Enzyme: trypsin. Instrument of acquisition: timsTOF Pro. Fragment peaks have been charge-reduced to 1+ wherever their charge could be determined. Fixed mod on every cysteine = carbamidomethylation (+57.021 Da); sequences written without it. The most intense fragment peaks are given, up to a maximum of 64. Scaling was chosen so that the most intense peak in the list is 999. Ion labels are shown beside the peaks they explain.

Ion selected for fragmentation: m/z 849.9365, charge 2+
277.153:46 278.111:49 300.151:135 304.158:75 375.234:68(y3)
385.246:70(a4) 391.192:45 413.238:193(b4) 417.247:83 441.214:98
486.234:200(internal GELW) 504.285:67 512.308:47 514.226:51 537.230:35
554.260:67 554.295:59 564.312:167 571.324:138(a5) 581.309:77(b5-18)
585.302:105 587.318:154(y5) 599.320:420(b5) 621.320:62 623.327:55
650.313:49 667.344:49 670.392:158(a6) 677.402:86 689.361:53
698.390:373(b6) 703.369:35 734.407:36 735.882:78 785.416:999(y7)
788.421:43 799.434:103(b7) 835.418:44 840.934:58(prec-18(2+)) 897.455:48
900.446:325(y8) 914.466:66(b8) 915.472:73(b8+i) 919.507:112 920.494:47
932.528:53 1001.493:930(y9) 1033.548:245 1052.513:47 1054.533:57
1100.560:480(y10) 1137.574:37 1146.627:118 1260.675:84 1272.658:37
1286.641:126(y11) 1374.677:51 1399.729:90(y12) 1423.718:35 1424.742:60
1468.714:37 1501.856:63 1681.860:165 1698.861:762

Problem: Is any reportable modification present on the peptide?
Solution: No reportable modification.

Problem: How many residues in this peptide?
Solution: Peptide length = 15 residues.

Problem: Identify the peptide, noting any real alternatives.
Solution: {"LGELWVTDPTPDSLR": 0.99}

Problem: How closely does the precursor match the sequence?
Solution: Theory gives m/z 849.9385; the error is then -2.4 ppm.

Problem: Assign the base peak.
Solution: m/z 785.416 is due to y7, that is, the last 7 residues (PTPDSLR), charge 1+.